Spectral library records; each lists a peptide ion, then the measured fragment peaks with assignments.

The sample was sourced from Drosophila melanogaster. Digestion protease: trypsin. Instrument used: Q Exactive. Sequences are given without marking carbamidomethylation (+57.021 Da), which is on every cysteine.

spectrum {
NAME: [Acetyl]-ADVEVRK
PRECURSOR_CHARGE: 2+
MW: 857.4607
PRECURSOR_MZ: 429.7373
70.066 | 20; 72.081 | 100 immonium V; 84.081 | 31 immonium K-NH3; 86.060 | 17 a1;
86.097 | 59; 88.040 | 11 immonium D; 91.058 | 10; 98.985 | 7;
110.072 | 11; 114.055 | 33 b1; 120.081 | 7; 129.102 | 40 y1-H2O;
130.086 | 9 y1-NH3; 136.076 | 7; 147.113 | 16 y1; 167.056 | 8;
175.119 | 18; 185.165 | 54; 187.108 | 14; 205.916 | 8;
213.160 | 20; 229.082 | 11 b2; 235.968 | 7; 240.134 | 7;
258.186 | 9; 258.688 | 11; 262.937 | 26; 275.208 | 8;
296.924 | 16; 315.700 | 18 y5 2+; 359.028 | 33; 372.745 | 7;
373.214 | 15 y6 2+; 402.282 | 20 y3; 403.230 | 7; 531.326 | 33 y4;
628.381 | 9; 630.395 | 12 y5; 646.379 | 17; 745.420 | 7 y6
}
P(correct): 99%

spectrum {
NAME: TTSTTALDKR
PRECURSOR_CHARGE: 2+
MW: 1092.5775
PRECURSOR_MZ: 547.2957
84.081 | 23 immonium K-NH3; 86.097 | 8 immonium L/I; 110.071 | 100; 129.102 | 23;
130.086 | 31; 155.093 | 25; 157.097 | 10; 175.106 | 50 a2;
175.119 | 18 y1; 185.092 | 11 b2-H2O; 203.103 | 50 b2; 249.097 | 10;
266.125 | 29; 272.124 | 11 b3-H2O; 303.214 | 59 y2; 347.180 | 7;
428.240 | 7; 440.263 | 8; 446.251 | 7 y8 2+; 496.773 | 9 y9 2+;
516.276 | 10; 529.285 | 24; 529.747 | 23; 531.322 | 11 y4;
539.267 | 9; 600.290 | 11; 602.362 | 13 y5; 703.411 | 41 y6;
729.332 | 25; 804.452 | 25 y7; 828.404 | 59; 829.392 | 19;
850.390 | 9; 891.489 | 75 y8; 956.446 | 39
}
P(correct): 99%

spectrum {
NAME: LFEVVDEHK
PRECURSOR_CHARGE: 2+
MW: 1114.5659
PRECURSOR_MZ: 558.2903
84.045 | 4 immonium E-H2O; 84.081 | 20 immonium K-NH3; 86.097 | 97 immonium L/I; 92.017 | 5;
110.071 | 17 immonium H; 120.081 | 74 immonium F; 129.102 | 29 y1-H2O; 130.086 | 9 y1-NH3;
136.076 | 5; 147.113 | 19 y1; 175.119 | 6; 178.053 | 6;
199.180 | 5; 201.123 | 8; 210.025 | 21; 212.021 | 6;
233.164 | 100 a2; 249.122 | 10 int(FE-CO); 261.159 | 43 b2; 266.160 | 9 y2-H2O;
267.109 | 7 int(EH); 277.118 | 17 int(FE); 284.171 | 24 y2; 390.201 | 17 b3;
395.203 | 8 y3-H2O; 413.213 | 12 y3; 419.207 | 7 y7-H2O 2+; 444.254 | 5;
481.204 | 4 int(VDEH); 501.752 | 10 y8 2+; 528.240 | 18 y4; 627.310 | 35 y5;
709.313 | 10; 726.377 | 39 y6; 771.398 | 5; 773.415 | 9;
837.410 | 18 y7-H2O; 855.420 | 57 y7; 874.456 | 5; 1002.487 | 13 y8
}
P(correct): 99%

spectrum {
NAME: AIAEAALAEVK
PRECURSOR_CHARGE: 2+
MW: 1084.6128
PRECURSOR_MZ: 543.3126
84.045 | 7 immonium E-H2O; 84.081 | 22 immonium K-NH3; 85.011 | 23; 86.097 | 74 immonium L/I;
92.017 | 38; 96.941 | 6; 102.055 | 7 immonium E; 110.071 | 13;
120.081 | 16; 129.102 | 29 y1-H2O; 130.086 | 7 y1-NH3; 136.075 | 15;
147.113 | 16 y1; 157.133 | 100 a2; 160.043 | 9; 173.092 | 8 int(AE-CO);
175.119 | 11; 176.019 | 15; 178.053 | 14; 185.128 | 42 b2;
194.031 | 8; 201.087 | 15 int(AE); 210.025 | 27; 244.165 | 7;
246.181 | 8 y2; 256.166 | 11 b3; 272.124 | 11 int(AEA); 305.015 | 4;
343.161 | 7 int(AEAA); 357.212 | 7 y3-H2O; 385.210 | 4 b4; 412.227 | 4;
446.259 | 14 y4; 456.244 | 9 b5; 559.344 | 10 y5; 630.380 | 9 y6;
656.326 | 8; 701.421 | 27 y7; 830.458 | 10 y8; 901.499 | 41 y9
}
P(correct): 99%

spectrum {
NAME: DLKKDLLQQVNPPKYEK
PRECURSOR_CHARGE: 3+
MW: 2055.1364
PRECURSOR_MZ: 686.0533
143.118 | 9; 147.112 | 20 y1; 159.113 | 27; 175.118 | 34;
178.053 | 19; 187.144 | 60; 199.181 | 16; 201.123 | 48 a2;
210.025 | 70; 215.139 | 20; 237.134 | 17; 239.094 | 10;
268.944 | 8; 284.196 | 28; 297.932 | 36; 355.070 | 27;
357.067 | 38; 359.027 | 44; 361.026 | 41; 381.213 | 10 y6 2+;
429.088 | 26; 431.087 | 67; 439.217 | 9 y3; 558.327 | 10;
646.336 | 10; 664.363 | 21 y5; 761.419 | 100 y6; 826.502 | 16 b7;
858.443 | 21 y7-NH3; 875.464 | 67 y7; 889.450 | 61; 920.998 | 26;
921.503 | 32; 954.565 | 17 b8; 967.595 | 11; 974.538 | 18 y8;
975.474 | 65; 1085.557 | 8 y9-NH3; 1088.554 | 31; 1102.586 | 9 y9
}
P(correct): 99%